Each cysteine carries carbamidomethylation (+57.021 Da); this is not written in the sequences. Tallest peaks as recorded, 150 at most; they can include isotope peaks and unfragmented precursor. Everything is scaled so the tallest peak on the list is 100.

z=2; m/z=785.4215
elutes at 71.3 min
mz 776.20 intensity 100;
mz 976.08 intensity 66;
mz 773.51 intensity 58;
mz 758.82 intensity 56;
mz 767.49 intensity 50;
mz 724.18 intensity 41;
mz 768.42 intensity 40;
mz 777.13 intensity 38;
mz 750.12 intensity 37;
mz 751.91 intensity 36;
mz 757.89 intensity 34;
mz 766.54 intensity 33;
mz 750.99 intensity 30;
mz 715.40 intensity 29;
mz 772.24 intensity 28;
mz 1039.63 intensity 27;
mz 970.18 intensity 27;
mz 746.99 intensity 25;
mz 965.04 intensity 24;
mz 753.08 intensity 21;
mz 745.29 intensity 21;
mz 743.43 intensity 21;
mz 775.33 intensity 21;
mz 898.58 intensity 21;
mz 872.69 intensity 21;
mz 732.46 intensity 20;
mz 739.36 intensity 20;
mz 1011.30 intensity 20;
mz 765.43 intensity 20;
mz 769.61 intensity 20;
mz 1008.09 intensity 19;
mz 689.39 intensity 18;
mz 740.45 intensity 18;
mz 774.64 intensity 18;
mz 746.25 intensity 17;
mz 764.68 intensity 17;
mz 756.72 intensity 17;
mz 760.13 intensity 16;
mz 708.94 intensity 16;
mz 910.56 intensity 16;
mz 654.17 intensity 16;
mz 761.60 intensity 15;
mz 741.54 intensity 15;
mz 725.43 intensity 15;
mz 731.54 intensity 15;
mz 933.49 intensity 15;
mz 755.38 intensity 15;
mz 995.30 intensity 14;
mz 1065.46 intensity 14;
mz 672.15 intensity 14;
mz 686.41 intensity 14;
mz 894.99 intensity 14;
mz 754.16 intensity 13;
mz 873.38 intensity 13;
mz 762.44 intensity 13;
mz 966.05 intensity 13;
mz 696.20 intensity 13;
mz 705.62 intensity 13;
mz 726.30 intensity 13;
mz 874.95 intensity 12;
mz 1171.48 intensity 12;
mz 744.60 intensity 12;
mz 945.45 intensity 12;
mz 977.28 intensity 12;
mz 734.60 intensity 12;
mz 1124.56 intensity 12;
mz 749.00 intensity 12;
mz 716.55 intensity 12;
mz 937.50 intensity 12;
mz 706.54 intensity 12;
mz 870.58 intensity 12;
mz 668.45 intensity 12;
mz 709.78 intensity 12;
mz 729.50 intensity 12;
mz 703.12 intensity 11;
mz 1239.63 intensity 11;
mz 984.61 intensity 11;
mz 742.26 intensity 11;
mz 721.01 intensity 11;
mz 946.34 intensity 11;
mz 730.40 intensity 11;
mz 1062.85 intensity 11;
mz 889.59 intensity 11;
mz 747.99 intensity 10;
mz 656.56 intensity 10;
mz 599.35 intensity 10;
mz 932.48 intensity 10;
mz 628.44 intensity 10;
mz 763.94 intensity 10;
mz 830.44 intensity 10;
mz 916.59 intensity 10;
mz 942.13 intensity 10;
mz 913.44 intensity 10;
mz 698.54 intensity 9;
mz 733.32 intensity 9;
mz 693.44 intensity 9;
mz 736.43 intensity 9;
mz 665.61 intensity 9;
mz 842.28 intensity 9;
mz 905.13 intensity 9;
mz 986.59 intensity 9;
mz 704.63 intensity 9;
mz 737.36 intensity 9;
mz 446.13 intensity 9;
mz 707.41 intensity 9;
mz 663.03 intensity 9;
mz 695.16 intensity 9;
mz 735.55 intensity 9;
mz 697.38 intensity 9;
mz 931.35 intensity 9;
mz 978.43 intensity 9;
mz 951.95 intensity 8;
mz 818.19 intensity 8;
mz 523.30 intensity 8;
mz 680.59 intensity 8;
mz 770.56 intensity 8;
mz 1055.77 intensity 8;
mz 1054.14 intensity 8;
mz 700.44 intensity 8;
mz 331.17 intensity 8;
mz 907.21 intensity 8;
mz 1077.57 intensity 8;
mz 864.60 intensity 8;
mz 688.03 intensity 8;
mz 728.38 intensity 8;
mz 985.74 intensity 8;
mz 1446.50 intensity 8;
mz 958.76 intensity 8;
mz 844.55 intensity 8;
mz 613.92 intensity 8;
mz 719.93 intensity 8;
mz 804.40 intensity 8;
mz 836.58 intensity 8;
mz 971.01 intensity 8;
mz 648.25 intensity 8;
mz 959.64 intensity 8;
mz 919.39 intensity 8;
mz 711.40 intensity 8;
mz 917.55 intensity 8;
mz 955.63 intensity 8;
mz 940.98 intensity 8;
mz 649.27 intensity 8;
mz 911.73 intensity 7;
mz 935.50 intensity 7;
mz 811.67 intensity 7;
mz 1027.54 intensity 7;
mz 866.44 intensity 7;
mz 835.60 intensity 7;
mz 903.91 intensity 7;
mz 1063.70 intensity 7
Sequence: VGIEGAEELLLDPSK
Est. probability: 50%
Fragment ions: 331.17 y3; 446.13 y4; 1171.48 y11; 898.58 b9; 1124.56 b11; 1239.63 b12; 767.49 b8-H2O or y7-H2O; 776.20 precursor-H2O²⁺

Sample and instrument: The digestion used trypsin. The fragments were produced by CID. Low-resolution MS/MS; allow 0.5 m/z on fragment masses.